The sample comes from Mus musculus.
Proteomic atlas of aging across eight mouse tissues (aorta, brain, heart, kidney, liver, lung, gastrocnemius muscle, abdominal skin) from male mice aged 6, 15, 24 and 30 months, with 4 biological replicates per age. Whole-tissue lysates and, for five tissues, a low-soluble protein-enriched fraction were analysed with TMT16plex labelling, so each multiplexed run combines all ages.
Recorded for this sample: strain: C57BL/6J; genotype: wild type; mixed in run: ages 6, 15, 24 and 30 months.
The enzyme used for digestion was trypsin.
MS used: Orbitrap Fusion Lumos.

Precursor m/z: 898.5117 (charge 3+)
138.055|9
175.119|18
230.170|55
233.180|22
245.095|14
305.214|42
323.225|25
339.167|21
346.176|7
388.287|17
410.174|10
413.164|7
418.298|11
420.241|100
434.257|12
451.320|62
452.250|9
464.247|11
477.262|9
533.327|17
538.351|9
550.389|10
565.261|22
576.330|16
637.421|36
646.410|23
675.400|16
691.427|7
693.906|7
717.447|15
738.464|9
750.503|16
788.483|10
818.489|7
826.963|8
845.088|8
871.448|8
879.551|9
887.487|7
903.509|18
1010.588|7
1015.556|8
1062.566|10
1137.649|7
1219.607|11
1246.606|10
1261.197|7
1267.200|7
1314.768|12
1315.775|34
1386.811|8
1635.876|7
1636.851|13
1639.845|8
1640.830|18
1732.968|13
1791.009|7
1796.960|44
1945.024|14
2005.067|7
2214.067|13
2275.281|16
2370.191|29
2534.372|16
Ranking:
1. (tmtpro)-N(deam)GVVLDSNDK(tmtpro)YEISVK(tmtpro) - 99%
Modified residues: a TMTpro tag on the N-terminus, deamidation on N1, a TMTpro tag on K10 and a TMTpro tag on K16
Calculated monoisotopic mass: 2692.5105 Da
Precursor mass error: +1.0 ppm
Matched intensity: 39%
Backbone bonds with an ion: 12 of 15
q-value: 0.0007
Source protein: Titin (Ttn, A2ASS6)
Measured neutral mass: 2692.513 Da
Order not shown by the fragments: S7-D9, K10-Y11
Interpreted peaks: tag ion = 305.214, b1 = 420.241, y1 = 451.320, b2 = 477.262, y2 = 550.389, b3 = 576.330, y3 = 637.421, b4 = 675.400, y4 = 750.503, b5 = 788.483, y5 = 879.551, b6 = 903.509, y15^2+ = 1137.649, b9 = 1219.607, y10 = 1791.009, b11-H2O = 1796.960